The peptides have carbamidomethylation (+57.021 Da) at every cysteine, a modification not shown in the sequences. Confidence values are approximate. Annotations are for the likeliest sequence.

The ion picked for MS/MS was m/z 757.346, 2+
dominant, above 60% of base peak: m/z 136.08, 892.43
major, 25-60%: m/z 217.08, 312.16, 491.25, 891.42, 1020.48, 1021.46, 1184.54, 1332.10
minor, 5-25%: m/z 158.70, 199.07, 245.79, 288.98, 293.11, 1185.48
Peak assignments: 491.25 y5 | 892.43 y9 | 1021.46 y10 +E | 1184.54 y11 +Y | 217.08 b2 +ES | 199.07 b2-H2O | 312.16 b3-H2O | 293.11 int. YE | 136.08 imm. Y
Candidate: ESLYESGWAN[Deamidated]GTAK
Reliability: likely, 80%

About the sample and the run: Species in the dataset: Lathyrus oleraceus and Aspergillus oryzae RIB40. Experimental condition: material: aqueous extract of colonized pea; time: 7 days; medium: whole yellow pea (solid-state fermentation). The proteins were cleaved with trypsin. The spectra were recorded on Orbitrap Exploris 480.